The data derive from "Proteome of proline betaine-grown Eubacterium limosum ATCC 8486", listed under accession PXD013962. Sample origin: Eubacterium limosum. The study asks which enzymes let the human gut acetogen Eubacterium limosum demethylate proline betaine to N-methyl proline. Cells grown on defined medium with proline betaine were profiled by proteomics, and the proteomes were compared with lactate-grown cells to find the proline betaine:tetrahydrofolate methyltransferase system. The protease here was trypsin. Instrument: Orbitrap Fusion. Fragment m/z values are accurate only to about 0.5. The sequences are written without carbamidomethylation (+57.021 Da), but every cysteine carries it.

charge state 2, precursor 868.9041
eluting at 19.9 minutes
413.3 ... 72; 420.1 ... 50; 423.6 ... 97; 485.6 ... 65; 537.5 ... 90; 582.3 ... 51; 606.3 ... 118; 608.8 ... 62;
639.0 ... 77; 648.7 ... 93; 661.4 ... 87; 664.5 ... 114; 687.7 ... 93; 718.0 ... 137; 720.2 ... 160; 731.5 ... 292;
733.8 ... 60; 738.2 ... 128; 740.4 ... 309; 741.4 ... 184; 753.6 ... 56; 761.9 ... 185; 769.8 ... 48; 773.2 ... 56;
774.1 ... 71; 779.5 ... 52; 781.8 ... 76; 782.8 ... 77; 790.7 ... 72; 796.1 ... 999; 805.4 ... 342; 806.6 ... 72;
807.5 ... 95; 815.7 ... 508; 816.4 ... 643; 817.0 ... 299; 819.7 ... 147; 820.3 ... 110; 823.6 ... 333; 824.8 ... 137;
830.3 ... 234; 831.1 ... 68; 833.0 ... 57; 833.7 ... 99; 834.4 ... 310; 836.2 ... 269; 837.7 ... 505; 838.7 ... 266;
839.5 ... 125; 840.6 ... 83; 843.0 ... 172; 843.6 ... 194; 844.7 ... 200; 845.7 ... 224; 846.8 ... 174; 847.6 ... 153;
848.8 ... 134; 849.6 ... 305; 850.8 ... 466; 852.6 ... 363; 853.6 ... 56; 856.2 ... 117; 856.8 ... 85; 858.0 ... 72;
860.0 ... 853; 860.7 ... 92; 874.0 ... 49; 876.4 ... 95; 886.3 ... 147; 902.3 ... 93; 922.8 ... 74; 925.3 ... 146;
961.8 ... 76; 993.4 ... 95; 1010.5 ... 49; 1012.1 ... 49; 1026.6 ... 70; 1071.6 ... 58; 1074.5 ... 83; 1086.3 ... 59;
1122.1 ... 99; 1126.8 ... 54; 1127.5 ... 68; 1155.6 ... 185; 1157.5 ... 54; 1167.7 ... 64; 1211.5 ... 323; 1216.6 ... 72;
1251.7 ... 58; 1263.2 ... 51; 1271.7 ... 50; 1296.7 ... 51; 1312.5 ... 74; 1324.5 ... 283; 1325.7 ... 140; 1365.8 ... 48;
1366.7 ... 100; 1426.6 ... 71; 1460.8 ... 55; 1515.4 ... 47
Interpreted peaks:
y3 413.3
b4 582.3
b11++ 731.5
b12++ 796.1
parent-H2O++ 860.0
y8 1026.6
b8 1074.5
y9 1155.6
b9 1211.5
a10 1296.7
b10 1324.5
b10 iso1 1325.7
y11 1426.6
Matches:
1. YFRDEYEAHIHEK, almost certain
Chemical formula: C79H109N21O24 | Monoisotopic mass: 1735.7954 Da | Error: -1.0 ppm | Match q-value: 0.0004 | Precursor neutral mass: 1735.794 Da | Residues the ladder does not order: Y1-F2, R3-D4, Y6-A8